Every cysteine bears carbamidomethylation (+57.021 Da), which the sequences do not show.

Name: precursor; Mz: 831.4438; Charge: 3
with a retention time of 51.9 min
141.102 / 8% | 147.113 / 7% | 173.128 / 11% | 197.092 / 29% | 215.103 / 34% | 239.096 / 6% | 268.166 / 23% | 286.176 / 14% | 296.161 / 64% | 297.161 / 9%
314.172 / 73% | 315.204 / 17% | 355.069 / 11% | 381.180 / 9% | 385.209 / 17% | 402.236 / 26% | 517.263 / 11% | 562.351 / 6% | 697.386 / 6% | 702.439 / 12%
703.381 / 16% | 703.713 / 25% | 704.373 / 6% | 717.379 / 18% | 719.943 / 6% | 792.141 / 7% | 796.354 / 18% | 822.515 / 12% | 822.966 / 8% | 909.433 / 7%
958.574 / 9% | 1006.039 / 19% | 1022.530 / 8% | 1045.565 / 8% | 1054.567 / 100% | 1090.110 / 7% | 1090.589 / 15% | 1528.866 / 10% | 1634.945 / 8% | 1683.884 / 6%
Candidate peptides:
#1 [+42.0106]-ATVAPPADQATDLLQKLSLDSPAK [good]
Molecular formula: C109H182N28O38 | Calculated monoisotopic mass: 2491.3170 Da | Precursor error: -3.0 ppm | Intensity explained: 68% | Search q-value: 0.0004 | Order taken from the database: A1-T2, P6-A10, T11-L17, S18-L19, P22-A23
Assignments:
141.102 / 8% = ? | 147.113 / 7% = y1 | 173.128 / 11% = ? | 197.092 / 29% = b2-H2O | 215.103 / 34% = b2 | 239.096 / 6% = ? | 268.166 / 23% = VAP internal | 286.176 / 14% = a3 | 296.161 / 64% = b3-H2O | 297.161 / 9% = ?
314.172 / 73% = b3 | 315.204 / 17% = y3 | 355.069 / 11% = ? | 381.180 / 9% = PPAD internal | 385.209 / 17% = b4 | 402.236 / 26% = y4 | 517.263 / 11% = y5 | 562.351 / 6% = ? | 697.386 / 6% = ? | 702.439 / 12% = ?
703.381 / 16% = ? | 703.713 / 25% = ? | 704.373 / 6% = ? | 717.379 / 18% = y7 | 719.943 / 6% = ? | 792.141 / 7% = ? | 796.354 / 18% = ? | 822.515 / 12% = ? | 822.966 / 8% = ? | 909.433 / 7% = ?
958.574 / 9% = ? | 1006.039 / 19% = y19²⁺ | 1022.530 / 8% = ? | 1045.565 / 8% = y20-H2O²⁺ | 1054.567 / 100% = y20²⁺ | 1090.110 / 7% = ? | 1090.589 / 15% = ? | 1528.866 / 10% = y14 | 1634.945 / 8% = ? | 1683.884 / 6% = ?

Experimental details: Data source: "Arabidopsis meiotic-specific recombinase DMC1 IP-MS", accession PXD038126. Source species: Arabidopsis thaliana. Experimental condition: treatment: anti-FLAG immunoprecipitation. Proteins were proteolysed with trypsin. Run on Orbitrap Fusion Lumos, fragmented with HCD.